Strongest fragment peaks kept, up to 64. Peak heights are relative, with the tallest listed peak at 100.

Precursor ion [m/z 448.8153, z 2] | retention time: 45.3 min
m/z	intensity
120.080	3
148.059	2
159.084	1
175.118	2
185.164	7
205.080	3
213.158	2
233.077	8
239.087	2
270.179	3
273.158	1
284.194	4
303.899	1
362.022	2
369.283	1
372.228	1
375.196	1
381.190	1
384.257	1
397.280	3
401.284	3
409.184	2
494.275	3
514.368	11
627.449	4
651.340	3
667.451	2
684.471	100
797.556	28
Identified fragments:
y1 +R: 175.118
y3 +IL: 401.284
y4 +I: 514.368
y5 +L: 627.449
y6 +G: 684.471
y7 +L: 797.556
b2 +VL: 213.158
b3 +G: 270.179
y3-NH3: 384.257
y6-NH3: 667.451
a2: 185.164
internal LGL: 284.194
internal LGLI: 397.280
Likeliest peptide: VLGLIILR
Confidence: firm, 99%
Modifications: none | Chemical formula: C43H81N11O9 | Error: -6.5 ppm | Backbone bonds with an ion: 6 of 7 | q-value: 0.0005 | Protein: Sm protein B (PPAR00522_LOCUS35, A0A7S0YCY2) | Location: 67-74 | Precursor neutral mass: 895.616 Da | Residues the ladder does not order: none

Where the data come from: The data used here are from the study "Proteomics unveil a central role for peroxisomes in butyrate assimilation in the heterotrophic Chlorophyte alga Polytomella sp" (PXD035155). Material from Polytomella sp. SAG 198.80 was analysed. The sample: strain: SAG 198.80; material: cells; medium: HAP medium with acetate (1 gC/L); time: exponential growth phase. The peptides result from digestion with trypsin. Mass spectrometer: Q Exactive HF.